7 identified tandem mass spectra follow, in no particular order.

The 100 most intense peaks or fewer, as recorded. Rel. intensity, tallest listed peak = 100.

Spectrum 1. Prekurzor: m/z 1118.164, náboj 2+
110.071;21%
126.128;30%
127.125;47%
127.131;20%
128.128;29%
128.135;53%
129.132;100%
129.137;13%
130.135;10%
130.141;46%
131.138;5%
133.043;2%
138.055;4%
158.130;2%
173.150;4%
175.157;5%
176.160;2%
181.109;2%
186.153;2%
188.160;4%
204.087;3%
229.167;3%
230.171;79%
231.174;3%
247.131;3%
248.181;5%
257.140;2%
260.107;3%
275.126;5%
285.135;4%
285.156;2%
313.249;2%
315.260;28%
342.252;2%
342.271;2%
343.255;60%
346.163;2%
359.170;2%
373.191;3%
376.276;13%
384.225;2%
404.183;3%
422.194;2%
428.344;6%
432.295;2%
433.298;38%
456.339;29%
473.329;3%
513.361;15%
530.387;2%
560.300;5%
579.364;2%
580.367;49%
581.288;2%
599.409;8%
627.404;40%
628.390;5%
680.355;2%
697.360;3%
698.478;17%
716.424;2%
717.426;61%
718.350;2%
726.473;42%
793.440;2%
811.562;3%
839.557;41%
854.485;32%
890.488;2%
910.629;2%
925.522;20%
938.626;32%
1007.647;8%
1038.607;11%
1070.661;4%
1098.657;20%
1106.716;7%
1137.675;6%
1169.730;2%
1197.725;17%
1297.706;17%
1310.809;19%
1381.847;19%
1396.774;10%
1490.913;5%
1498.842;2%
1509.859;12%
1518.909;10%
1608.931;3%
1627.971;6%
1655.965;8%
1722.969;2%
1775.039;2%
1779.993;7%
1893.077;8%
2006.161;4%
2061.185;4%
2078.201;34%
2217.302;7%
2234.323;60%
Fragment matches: 376.276 -> y1 | 433.298 -> y2 | 580.367 -> y3 | 717.426 -> y4 | 854.485 -> y5 | 925.522 -> y6 | 1038.607 -> y7 | 1137.675 -> y8 | 1297.706 -> y9 | 1396.774 -> y10 | 1509.859 -> y11 | 1608.931 -> y12 | 1722.969 -> y13 | 1779.993 -> y14 | 1893.077 -> y15 | 343.255 -> b1 | 456.339 -> b2 | 513.361 -> b3 | 627.404 -> b4 | 726.473 -> b5 | 839.557 -> b6 | 938.626 -> b7 | 1098.657 -> b8 | 1197.725 -> b9 | 1310.809 -> b10 | 1381.847 -> b11 | 1518.909 -> b12 | 1655.965 -> b13 | 315.260 -> a1 | 428.344 -> a2 | 599.409 -> a4 | 698.478 -> a5 | 811.562 -> a6 | 910.629 -> a7 | 1070.661 -> a8 | 1169.730 -> a9 | 1490.913 -> a12 | 1627.971 -> a13 | 247.131 -> int HH-CO | 257.140 -> int HF-CO | 260.107 -> int VC[+57.0215] | 275.126 -> int HH | 285.135 -> int HF | 285.156 -> int LGN | 346.163 -> int AHH | 373.191 -> int LVC[+57.0215] | 384.225 -> int LGNV | 422.194 -> int HHF | 110.071 -> imm H | 133.043 -> imm C(cam) | 230.171 -> whole tag | 126.128 -> tag reporter | 127.125 -> tag reporter | 127.131 -> tag reporter | 128.128 -> tag reporter | 128.135 -> tag reporter | 129.132 -> tag reporter | 129.137 -> tag reporter | 130.135 -> tag reporter | 130.141 -> tag reporter | 131.138 -> tag reporter | 231.174 -> whole tag+i
Candidate: [+229.1629]-LLGNVLVC[+57.0215]VLAHHFGK[+229.1629]
Estimated probability: 99%
Calculated monoisotopic mass: 2234.3127 Da | Measured neutral mass: 2234.313 Da | Stretches of unproven order: none

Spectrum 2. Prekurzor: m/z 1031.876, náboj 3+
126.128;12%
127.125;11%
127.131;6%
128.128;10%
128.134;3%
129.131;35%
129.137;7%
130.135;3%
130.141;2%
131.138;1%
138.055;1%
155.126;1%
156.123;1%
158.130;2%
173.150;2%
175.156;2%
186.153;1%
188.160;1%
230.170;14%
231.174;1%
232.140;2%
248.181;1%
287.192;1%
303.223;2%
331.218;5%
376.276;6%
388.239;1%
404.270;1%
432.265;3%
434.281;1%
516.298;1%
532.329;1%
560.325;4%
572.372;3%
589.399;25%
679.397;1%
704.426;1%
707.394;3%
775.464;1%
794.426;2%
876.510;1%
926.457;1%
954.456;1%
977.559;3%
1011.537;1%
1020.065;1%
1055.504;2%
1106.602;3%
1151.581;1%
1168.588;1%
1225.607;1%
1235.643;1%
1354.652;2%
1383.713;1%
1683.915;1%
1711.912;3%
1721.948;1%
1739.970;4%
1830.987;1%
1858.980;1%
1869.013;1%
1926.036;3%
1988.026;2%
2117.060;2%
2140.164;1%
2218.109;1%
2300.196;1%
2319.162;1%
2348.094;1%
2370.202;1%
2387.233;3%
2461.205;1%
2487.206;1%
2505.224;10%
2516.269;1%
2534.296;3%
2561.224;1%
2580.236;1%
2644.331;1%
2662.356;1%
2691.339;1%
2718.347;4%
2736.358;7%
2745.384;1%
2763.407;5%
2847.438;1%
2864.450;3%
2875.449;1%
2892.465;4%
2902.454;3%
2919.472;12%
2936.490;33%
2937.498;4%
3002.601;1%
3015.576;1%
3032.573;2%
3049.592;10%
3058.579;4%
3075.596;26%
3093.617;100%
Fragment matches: 376.276 -> y1 | 589.399 -> y3 | 704.426 -> y4 | 775.464 -> y5 | 388.239 -> y5²⁺ | 876.510 -> y6 | 977.559 -> y7 | 1106.602 -> y8 | 1235.643 -> y9 | 1739.970 -> y11 | 1869.013 -> y12 | 1926.036 -> y13 | 1020.065 -> y14²⁺ | 2140.164 -> y15 | 2300.196 -> y16 | 2387.233 -> y17 | 2534.296 -> y18 | 2662.356 -> y19 | 2763.407 -> y20 | 331.218 -> b1 | 432.265 -> b2 | 560.325 -> b3 | 707.394 -> b4 | 794.426 -> b5 | 954.456 -> b6 | 1055.504 -> b7 | 1168.588 -> b8 | 1225.607 -> b9 | 1354.652 -> b10 | 1711.912 -> b11 | 1858.980 -> b12 | 1988.026 -> b13 | 2117.060 -> b14 | 2218.109 -> b15 | 2319.162 -> b16 | 2505.224 -> b18 | 2718.347 -> b20 | 572.372 -> y3-NH3 | 1721.948 -> y11-H2O | 2370.202 -> y17-NH3 | 2516.269 -> y18-H2O | 2644.331 -> y19-H2O | 2745.384 -> y20-H2O | 2487.206 -> b18-H2O | 303.223 -> a1 | 404.270 -> a2 | 532.329 -> a3 | 679.397 -> a4 | 926.457 -> a6 | 1683.915 -> a11 | 1830.987 -> a12 | 3093.617 -> parent | 230.170 -> whole tag | 126.128 -> tag reporter | 127.125 -> tag reporter | 127.131 -> tag reporter | 128.128 -> tag reporter | 128.134 -> tag reporter | 129.131 -> tag reporter | 129.137 -> tag reporter | 130.135 -> tag reporter | 130.141 -> tag reporter | 131.138 -> tag reporter | 231.174 -> whole tag+i
Candidate: [+229.1629]-TTQFSC[+57.0215]TLGEK[+229.1629]FEETTADGRK[+229.1629]
Estimated probability: 99%
Calculated monoisotopic mass: 3092.6057 Da | Measured neutral mass: 3092.606 Da | Stretches of unproven order: G19-R20

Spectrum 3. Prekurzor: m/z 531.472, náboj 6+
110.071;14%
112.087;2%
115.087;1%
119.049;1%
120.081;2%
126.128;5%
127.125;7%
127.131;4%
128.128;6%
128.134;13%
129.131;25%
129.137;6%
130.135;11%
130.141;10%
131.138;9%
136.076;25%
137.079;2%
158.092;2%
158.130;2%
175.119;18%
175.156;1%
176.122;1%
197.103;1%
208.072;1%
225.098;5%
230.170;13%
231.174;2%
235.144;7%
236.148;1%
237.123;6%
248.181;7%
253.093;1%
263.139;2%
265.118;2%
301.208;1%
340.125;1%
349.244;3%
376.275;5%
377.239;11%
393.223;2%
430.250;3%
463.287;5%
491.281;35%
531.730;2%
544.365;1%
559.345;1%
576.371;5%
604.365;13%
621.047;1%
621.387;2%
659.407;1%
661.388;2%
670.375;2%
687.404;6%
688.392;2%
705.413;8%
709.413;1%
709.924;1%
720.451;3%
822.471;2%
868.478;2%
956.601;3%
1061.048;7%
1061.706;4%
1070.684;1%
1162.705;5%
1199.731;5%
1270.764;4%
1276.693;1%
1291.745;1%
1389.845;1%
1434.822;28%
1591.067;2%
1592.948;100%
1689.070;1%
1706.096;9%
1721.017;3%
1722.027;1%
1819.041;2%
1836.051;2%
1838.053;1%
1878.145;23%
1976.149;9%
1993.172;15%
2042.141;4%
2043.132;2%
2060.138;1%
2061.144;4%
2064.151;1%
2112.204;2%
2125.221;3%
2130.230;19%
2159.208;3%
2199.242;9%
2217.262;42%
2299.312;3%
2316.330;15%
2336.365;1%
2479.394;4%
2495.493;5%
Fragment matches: 175.119 -> y1 | 720.451 -> y6 | 1591.067 -> y9 | 1706.096 -> y10 | 1878.145 -> y12 | 1993.172 -> y13 | 2130.230 -> y14 | 2217.262 -> y15 | 2316.330 -> y16 | 2479.394 -> y17 | 377.239 -> b1 | 491.281 -> b2 | 604.365 -> b3 | 705.413 -> b4 | 868.478 -> b5 | 158.092 -> y1-NH3 | 1689.070 -> y10-NH3 | 1976.149 -> y13-NH3 | 2112.204 -> y14-H2O | 2199.242 -> y15-H2O | 2299.312 -> y16-NH3 | 687.404 -> b4-H2O | 688.392 -> b4-NH3 | 349.244 -> a1 | 463.287 -> a2 | 576.371 -> a3 | 197.103 -> int SH-CO | 225.098 -> int SH | 235.144 -> int YV-CO | 237.123 -> int TY-CO | 253.093 -> int HD | 263.139 -> int YV | 265.118 -> int TY | 340.125 -> int SHD | 110.071 -> imm H | 112.087 -> imm R-NH3 | 120.081 -> imm F | 136.076 -> imm Y | 230.170 -> whole tag | 126.128 -> tag reporter | 127.125 -> tag reporter | 127.131 -> tag reporter | 128.128 -> tag reporter | 128.134 -> tag reporter | 129.131 -> tag reporter | 129.137 -> tag reporter | 130.135 -> tag reporter | 130.141 -> tag reporter | 131.138 -> tag reporter | 137.079 -> imm Y+i | 176.122 -> y1+i | 231.174 -> whole tag+i | 236.148 -> int YV-CO+i
Candidate: [+229.1629]-FNLTYVSHDGDDK[+229.1629]K[+229.1629]RPVIVHR
Estimated probability: 99%
Calculated monoisotopic mass: 3182.7921 Da | Measured neutral mass: 3182.788 Da | Stretches of unproven order: G10-D11, K13-R15, P16-H20

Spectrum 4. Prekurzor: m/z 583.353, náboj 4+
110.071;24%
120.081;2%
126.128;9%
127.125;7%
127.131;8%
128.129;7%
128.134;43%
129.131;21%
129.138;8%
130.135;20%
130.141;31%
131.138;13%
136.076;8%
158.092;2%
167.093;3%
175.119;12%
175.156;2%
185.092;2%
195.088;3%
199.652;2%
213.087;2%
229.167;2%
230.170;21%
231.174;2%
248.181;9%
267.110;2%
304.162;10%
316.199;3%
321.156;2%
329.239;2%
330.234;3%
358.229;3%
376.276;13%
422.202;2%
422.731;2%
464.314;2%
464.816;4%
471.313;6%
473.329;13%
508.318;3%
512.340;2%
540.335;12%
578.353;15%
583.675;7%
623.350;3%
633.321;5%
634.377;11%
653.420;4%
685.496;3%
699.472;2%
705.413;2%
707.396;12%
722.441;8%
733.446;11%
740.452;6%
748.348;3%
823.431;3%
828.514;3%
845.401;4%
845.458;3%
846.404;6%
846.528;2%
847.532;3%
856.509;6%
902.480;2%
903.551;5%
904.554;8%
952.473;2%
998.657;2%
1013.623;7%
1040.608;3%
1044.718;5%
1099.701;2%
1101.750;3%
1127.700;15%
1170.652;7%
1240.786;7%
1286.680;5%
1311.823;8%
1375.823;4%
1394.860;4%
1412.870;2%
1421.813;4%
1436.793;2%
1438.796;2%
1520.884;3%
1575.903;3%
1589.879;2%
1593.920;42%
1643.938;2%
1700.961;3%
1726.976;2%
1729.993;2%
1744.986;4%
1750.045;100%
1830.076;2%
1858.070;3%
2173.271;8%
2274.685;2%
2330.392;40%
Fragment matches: 376.276 -> y1 | 473.329 -> y2 | 1044.718 -> y5 | 1375.823 -> y8 | 856.509 -> b5 | 1286.680 -> b9 | 1643.938 -> b10 | 1744.986 -> b11 | 1858.070 -> b12 | 1726.976 -> b11-H2O | 828.514 -> a5 | 1830.076 -> a12 | 2330.392 -> parent | 230.170 -> whole tag | 126.128 -> tag reporter | 127.125 -> tag reporter | 127.131 -> tag reporter | 128.129 -> tag reporter | 128.134 -> tag reporter | 129.131 -> tag reporter | 129.138 -> tag reporter | 130.135 -> tag reporter | 130.141 -> tag reporter | 131.138 -> tag reporter | 231.174 -> whole tag+i
Candidate: [+229.1629]-RLVEEVTDDK[+229.1629]TLPK[+229.1629]
Estimated probability: 90%
Calculated monoisotopic mass: 2329.3825 Da | Measured neutral mass: 2329.383 Da | Stretches of unproven order: R1-E5, T7-D9

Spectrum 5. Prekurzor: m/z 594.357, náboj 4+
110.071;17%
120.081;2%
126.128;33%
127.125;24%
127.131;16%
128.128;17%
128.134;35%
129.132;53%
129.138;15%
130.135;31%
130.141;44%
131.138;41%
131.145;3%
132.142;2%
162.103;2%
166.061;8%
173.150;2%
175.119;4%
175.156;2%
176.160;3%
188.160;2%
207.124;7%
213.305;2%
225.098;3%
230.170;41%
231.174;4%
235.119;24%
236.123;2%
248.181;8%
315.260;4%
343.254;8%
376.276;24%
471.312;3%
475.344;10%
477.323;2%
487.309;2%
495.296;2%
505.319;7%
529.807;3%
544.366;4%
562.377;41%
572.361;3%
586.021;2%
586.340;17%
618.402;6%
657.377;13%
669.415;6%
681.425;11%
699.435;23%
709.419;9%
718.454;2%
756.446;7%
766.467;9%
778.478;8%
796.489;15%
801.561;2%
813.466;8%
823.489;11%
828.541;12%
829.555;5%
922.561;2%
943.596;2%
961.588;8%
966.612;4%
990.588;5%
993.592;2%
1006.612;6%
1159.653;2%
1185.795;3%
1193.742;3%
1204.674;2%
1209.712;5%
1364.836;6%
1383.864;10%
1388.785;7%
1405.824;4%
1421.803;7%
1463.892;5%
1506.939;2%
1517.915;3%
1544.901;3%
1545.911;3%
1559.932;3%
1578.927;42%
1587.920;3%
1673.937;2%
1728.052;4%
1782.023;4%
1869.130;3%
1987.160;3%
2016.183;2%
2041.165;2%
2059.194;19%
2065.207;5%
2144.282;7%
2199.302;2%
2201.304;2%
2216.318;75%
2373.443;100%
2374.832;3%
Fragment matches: 376.276 -> y1 | 475.344 -> y2 | 562.377 -> y3 | 699.435 -> y4 | 796.489 -> y5 | 343.254 -> b1 | 471.312 -> b2 | 586.340 -> b3 | 657.377 -> b4 | 756.446 -> b5 | 813.466 -> b6 | 1364.836 -> b9 | 1463.892 -> b10 | 1578.927 -> b11 | 544.366 -> y3-H2O | 681.425 -> y4-H2O | 778.478 -> y5-H2O | 315.260 -> a1 | 572.361 -> int K[+229.1629]VD | 669.415 -> int PK[+229.1629]VD | 766.467 -> int PPK[+229.1629]VD | 110.071 -> imm H | 230.170 -> whole tag | 126.128 -> tag reporter | 127.125 -> tag reporter | 127.131 -> tag reporter | 128.128 -> tag reporter | 128.134 -> tag reporter | 129.132 -> tag reporter | 129.138 -> tag reporter | 130.135 -> tag reporter | 130.141 -> tag reporter | 131.138 -> tag reporter | 131.145 -> tag reporter | 132.142 -> tag reporter+i | 231.174 -> whole tag+i
Candidate: [+229.1629]-LQDAVGPPK[+229.1629]VDPHSVK[+229.1629]
Estimated probability: 99%
Calculated monoisotopic mass: 2373.3989 Da | Measured neutral mass: 2373.399 Da | Stretches of unproven order: P7-K9

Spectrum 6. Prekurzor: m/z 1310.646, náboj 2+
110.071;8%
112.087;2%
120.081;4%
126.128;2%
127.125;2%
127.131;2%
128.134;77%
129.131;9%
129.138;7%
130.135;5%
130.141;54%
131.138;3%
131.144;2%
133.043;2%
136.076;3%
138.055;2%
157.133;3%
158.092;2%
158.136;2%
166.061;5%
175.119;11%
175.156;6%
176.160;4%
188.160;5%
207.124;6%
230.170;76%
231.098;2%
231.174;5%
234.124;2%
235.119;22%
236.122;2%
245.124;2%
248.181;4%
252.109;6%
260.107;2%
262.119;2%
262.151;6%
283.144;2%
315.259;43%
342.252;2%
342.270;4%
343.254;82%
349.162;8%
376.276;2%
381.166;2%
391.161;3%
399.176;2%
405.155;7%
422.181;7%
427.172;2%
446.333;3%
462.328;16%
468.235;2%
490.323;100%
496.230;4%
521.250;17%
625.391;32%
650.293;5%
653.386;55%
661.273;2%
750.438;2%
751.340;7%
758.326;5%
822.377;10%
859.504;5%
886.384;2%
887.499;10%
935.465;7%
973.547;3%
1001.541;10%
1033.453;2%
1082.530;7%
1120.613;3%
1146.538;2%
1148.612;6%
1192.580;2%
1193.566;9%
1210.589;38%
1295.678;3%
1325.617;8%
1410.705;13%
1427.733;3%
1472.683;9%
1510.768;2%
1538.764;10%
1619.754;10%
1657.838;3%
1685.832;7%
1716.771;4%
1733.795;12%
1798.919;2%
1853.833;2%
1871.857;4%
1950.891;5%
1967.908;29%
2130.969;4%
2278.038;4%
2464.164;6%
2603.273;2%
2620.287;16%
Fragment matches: 175.119 -> y1 | 262.151 -> y2 | 422.181 -> y3 | 521.250 -> y4 | 650.293 -> y5 | 751.340 -> y6 | 822.377 -> y7 | 935.465 -> y8 | 1082.530 -> y9 | 1210.589 -> y10 | 1325.617 -> y11 | 1472.683 -> y12 | 1619.754 -> y13 | 1733.795 -> y14 | 1967.908 -> y16 | 2130.969 -> y17 | 2278.038 -> y18 | 343.254 -> b1 | 490.323 -> b2 | 653.386 -> b3 | 750.438 -> b4 | 887.499 -> b5 | 1001.541 -> b6 | 1148.612 -> b7 | 1295.678 -> b8 | 1410.705 -> b9 | 1538.764 -> b10 | 1685.832 -> b11 | 1798.919 -> b12 | 158.092 -> y1-NH3 | 245.124 -> y2-NH3 | 405.155 -> y3-NH3 | 1192.580 -> y10-H2O | 1193.566 -> y10-NH3 | 1716.771 -> y14-NH3 | 1853.833 -> y15-NH3 | 1950.891 -> y16-NH3 | 315.259 -> a1 | 462.328 -> a2 | 625.391 -> a3 | 859.504 -> a5 | 973.547 -> a6 | 1120.613 -> a7 | 1510.768 -> a10 | 1657.838 -> a11 | 2620.287 -> parent | 207.124 -> int PH-CO | 231.098 -> int TE | 234.124 -> int NF-CO | 235.119 -> int PH | 252.109 -> int HN | 260.107 -> int VC[+57.0215] | 262.119 -> int NF | 349.162 -> int PHN | 391.161 -> int FDQ | 399.176 -> int HNF | 496.230 -> int PHNF | 758.326 -> int PHNFFD | 110.071 -> imm H | 112.087 -> imm R-NH3 | 120.081 -> imm F | 133.043 -> imm C(cam) | 136.076 -> imm Y | 230.170 -> whole tag | 126.128 -> tag reporter | 127.125 -> tag reporter | 127.131 -> tag reporter | 128.134 -> tag reporter | 129.131 -> tag reporter | 129.138 -> tag reporter | 130.135 -> tag reporter | 130.141 -> tag reporter | 131.138 -> tag reporter | 131.144 -> tag reporter | 231.174 -> whole tag+i | 236.122 -> int PH+i
Candidate: [+229.1629]-IFYPHNFFDQFLATEVC[+57.0215]SR
Estimated probability: 99%
Calculated monoisotopic mass: 2619.2783 Da | Measured neutral mass: 2619.277 Da | Stretches of unproven order: none

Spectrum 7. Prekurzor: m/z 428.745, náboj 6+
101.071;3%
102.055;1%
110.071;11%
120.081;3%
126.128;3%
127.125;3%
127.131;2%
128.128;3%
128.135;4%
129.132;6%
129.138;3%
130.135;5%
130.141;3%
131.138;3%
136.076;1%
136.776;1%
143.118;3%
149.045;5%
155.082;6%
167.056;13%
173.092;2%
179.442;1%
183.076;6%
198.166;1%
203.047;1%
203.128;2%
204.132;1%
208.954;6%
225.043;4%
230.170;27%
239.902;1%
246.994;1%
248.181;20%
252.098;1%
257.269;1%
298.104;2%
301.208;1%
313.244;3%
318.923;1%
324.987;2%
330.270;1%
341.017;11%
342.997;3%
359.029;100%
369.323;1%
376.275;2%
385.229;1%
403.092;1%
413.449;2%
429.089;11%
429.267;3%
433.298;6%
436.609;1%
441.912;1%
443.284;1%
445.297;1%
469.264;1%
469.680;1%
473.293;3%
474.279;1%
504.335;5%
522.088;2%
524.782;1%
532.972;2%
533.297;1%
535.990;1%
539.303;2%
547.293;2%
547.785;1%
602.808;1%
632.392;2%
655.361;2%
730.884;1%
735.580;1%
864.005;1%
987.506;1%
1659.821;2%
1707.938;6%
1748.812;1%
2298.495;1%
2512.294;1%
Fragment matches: 376.275 -> y1 | 433.298 -> y2 | 504.335 -> y3 | 632.392 -> y4 | 385.229 -> y5²⁺ | 101.071 -> imm Q | 102.055 -> imm E | 110.071 -> imm H | 120.081 -> imm F | 230.170 -> whole tag | 126.128 -> tag reporter | 127.125 -> tag reporter | 127.131 -> tag reporter | 128.128 -> tag reporter | 128.135 -> tag reporter | 129.132 -> tag reporter | 129.138 -> tag reporter | 130.135 -> tag reporter | 130.141 -> tag reporter | 131.138 -> tag reporter
Candidate: [+229.1629]-EADK[+229.1629]AVQGFHTGVHQAGK[+229.1629]
Estimated probability: 90%
Calculated monoisotopic mass: 2566.4225 Da | Measured neutral mass: 2566.426 Da | Stretches of unproven order: E1-V13

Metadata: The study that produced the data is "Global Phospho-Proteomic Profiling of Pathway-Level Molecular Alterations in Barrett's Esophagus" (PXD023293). The sample was taken from Homo sapiens. The protease here was trypsin. Recorded on Q Exactive HF-X. Charge deconvolution was applied to those fragments whose charge was readable.